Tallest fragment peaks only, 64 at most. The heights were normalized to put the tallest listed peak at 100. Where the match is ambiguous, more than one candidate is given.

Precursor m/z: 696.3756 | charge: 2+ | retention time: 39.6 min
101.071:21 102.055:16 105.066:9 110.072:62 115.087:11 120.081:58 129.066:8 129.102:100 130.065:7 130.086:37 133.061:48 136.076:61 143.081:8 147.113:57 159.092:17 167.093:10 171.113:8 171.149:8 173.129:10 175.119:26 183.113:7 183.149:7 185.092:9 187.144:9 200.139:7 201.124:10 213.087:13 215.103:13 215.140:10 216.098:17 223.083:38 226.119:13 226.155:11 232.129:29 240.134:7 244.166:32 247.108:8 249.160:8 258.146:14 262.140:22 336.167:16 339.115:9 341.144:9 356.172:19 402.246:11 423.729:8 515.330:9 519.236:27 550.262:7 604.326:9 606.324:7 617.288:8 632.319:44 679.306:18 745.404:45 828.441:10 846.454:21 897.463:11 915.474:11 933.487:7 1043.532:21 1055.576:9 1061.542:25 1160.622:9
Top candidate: FAHYIITSQVVN - 90%
Modifications: none; Molecular formula: C65H98N16O18; Cleavages seen: 9 of 11; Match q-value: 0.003; Order not fixed by the main ion series: F1-H3
Peak assignments: {"y1 +N": 133.061, "y2 +V": 232.129, "b3 +FAH": 356.172, "b4 +Y": 519.236, "b5 +I": 632.319, "b6 +I": 745.404, "b7 +T": 846.454, "b7^2": 423.729, "b8 +S": 933.487, "b9 +Q": 1061.542, "y2-NH3": 215.103, "b7-H2O": 828.441, "b8-H2O": 915.474, "b9-H2O": 1043.532, "a5": 604.326, "internal-IT-CO": 187.144, "internal-IT": 215.140, "internal-SQ": 216.098, "immonium Q": 101.071, "immonium H": 110.072, "immonium F": 120.081, "immonium Y": 136.076}

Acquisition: Cleaved with trypsin. Data were collected on Q Exactive HF-X.